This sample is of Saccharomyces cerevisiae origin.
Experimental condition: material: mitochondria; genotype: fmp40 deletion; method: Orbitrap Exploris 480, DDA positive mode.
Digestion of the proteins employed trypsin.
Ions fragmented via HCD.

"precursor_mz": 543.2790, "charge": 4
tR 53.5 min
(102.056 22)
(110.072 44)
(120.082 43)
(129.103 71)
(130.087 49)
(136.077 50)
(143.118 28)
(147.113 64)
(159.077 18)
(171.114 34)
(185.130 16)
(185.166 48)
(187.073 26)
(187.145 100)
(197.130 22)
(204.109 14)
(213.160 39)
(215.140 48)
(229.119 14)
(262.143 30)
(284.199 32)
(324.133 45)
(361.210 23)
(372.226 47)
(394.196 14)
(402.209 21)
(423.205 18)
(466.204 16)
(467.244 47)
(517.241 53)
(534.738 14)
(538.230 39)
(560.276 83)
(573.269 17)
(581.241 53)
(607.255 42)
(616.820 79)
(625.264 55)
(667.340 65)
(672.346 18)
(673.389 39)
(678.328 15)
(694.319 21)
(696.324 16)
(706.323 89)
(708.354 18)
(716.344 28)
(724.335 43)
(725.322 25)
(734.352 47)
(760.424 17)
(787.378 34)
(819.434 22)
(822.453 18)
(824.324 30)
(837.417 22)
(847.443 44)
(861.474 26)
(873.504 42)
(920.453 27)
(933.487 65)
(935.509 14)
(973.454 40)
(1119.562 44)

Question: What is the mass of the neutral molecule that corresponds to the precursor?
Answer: 2169.087 Da, i.e. (m/z − 1.00728) × 4.

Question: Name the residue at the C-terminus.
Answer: That is lysine (K).

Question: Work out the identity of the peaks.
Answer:
y_1+ +K 147.113
y_2+ +D 262.143
y_3+ +V 361.210
y_8+ 933.487
y_8++ 467.244
y_10+ +GE 1119.562
y_10++ 560.276
y_11++ +L 616.820
y_12++ +T 667.340
b_2+ +DA 187.073
b_3+ +H 324.133
b_4+ +V 423.205
b_5+ +D 538.230
b_6+ +S 625.264
b_7+ +V 724.335
b_8+ +L 837.417
b_15++ 819.434
y_1-H2O+ 129.103
y_1-NH3+ 130.087
y_6-NH3+ 672.346
b_6-H2O+ 607.255
b_7-H2O+ 706.323
b_9-H2O+ 920.453
a_2+ 159.077
LG-CO internal 143.118
LG internal 171.114
VL-CO internal 185.166
LT-CO internal 187.145
LT-H2O internal 197.130
VL internal 213.160
LT internal 215.140
immonium E 102.056
immonium H 110.072
immonium F 120.082

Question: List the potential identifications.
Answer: DAHVDSVLTLGEPFRGDVDK 0.99

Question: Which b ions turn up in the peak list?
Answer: b2, b3, b4, b5, b6, b7, b8 and b15.

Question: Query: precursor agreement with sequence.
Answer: The error is +7.7 ppm relative to the theoretical m/z of 543.2748.

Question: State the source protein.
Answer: Atypical kinase COQ8, mitochondrial (COQ8, P27697), residues 415 to 434.

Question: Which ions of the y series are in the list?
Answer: y1, y2, y3, y8, y10, y11 and y12.